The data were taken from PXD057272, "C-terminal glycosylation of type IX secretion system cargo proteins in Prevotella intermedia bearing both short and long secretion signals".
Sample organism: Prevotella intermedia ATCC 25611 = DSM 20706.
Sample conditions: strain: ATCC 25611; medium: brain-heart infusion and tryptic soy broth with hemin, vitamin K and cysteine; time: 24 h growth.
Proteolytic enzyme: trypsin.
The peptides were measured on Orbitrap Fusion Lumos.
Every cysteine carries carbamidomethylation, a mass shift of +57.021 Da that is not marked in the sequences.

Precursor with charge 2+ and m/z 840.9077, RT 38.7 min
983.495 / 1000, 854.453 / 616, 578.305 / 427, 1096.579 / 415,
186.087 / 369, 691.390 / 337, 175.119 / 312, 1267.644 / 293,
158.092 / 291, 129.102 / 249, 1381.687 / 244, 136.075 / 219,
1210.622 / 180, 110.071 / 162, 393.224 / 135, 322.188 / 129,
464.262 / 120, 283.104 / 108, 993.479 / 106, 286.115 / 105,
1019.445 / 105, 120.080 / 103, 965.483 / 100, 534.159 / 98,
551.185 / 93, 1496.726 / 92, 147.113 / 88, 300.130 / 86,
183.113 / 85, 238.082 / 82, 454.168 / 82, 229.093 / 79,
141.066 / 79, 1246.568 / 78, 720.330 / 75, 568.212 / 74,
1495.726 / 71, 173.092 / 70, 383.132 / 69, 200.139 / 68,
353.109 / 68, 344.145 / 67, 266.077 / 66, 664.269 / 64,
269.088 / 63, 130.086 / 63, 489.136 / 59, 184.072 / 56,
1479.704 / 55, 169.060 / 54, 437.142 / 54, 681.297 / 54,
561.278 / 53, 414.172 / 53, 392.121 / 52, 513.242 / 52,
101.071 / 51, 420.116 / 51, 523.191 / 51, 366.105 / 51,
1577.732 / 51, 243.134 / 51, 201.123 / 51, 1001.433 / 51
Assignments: 175.119 y1 +R, 322.188 y2 +F, 393.224 y3 +A, 464.262 y4 +A, 578.305 y5 +N, 691.390 y6 +I, 854.453 y7 +Y, 983.495 y8 +E, 1096.579 y9 +I, 1210.622 y10 +N, 1267.644 y11 +G, 1381.687 y12 +N, 1495.726 y13 +N, 186.087 b2 +NA, 300.130 b3 +N, 414.172 b4 +N, 561.278 y5-NH3, 965.483 y8-H2O, 169.060 b2-NH3, 283.104 b3-NH3, 454.168 b5-NH3, 568.212 b6-NH3, 681.297 b7-NH3, 158.092 a2, 229.093 NN internal, 243.134 IE internal, 286.115 NNG internal, 120.080 F immonium, 136.075 Y immonium, 1496.726 y13 M+1
Top hit: NANNGNIEYINAAFR (0.99)
Modified residues: none; Formula: C72H109N23O24; Bond coverage: 13 of 14; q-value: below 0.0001; Precursor neutral mass: 1679.801 Da; Residues the ladder does not order: N1-A2